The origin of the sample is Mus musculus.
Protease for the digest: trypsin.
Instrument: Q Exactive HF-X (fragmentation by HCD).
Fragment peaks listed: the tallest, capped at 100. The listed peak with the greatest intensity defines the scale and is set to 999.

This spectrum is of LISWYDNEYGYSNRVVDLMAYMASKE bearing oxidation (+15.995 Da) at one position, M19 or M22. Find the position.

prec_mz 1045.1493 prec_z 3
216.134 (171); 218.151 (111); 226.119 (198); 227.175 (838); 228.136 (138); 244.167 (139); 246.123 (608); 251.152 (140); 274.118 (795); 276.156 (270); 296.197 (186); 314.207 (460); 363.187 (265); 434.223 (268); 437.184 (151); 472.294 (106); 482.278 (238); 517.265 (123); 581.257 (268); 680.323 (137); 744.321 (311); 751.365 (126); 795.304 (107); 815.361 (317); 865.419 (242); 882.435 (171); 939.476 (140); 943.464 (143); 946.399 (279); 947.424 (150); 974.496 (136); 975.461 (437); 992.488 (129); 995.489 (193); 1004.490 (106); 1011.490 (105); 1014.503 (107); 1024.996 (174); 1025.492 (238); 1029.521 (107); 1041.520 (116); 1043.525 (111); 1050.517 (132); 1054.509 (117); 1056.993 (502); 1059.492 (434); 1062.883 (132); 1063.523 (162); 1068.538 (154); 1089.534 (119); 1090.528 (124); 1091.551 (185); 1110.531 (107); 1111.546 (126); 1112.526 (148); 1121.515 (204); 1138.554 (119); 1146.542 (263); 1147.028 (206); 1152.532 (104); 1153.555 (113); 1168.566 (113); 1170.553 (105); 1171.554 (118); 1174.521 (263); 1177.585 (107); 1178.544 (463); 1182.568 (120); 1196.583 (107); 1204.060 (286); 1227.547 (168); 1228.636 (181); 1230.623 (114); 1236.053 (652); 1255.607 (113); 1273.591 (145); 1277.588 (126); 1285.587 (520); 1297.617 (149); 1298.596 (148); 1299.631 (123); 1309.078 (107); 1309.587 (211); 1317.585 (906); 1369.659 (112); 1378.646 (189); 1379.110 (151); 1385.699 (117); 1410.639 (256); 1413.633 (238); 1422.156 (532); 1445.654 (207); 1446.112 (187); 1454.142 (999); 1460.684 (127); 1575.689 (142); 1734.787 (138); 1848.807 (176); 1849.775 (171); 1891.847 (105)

LISWYDNEYGYSNRVVDLMAYM[+15.9949]ASKE, with M22 as the site. The ions y5 at 581.257, y6 at 744.321 and y7 at 815.361 fit M22 and not M19.

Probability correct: 0.99
Assigned peaks:
y2 276.156
y3 363.187
y4 434.223
y5 581.257
y6 744.321
y7 815.361
y8 946.399
y9 1059.492
y10 1174.521
y11 1273.591
y15(2+) 865.419
y17(2+) 975.461
y18(2+) 1056.993
y19(2+) 1121.515
y20(2+) 1178.544
y21(2+) 1236.053
y22(2+) 1317.585
y23(2+) 1410.639
y24(2+) 1454.142
b2 227.175
b3 314.207
y5-CH4SO 517.265
y6-CH4SO 680.323
y7-CH4SO 751.365
y9-CH4SO 995.489
y17-CH4SO(2+) 943.464
y18-CH4SO(2+) 1024.996
y19-H2O(2+) 1112.526
y20-CH4SO(2+) 1146.542
y21-NH3(2+) 1227.547
y22-CH4SO(2+) 1285.587
y22-NH3(2+) 1309.078
b3-H2O 296.197
b4-H2O 482.278
internal SK 216.134
internal SW-CO 246.123
internal SW 274.118
internal SWY 437.184
y18-CH4SO(2+) isotope 1025.492
y22-NH3(2+) isotope 1309.587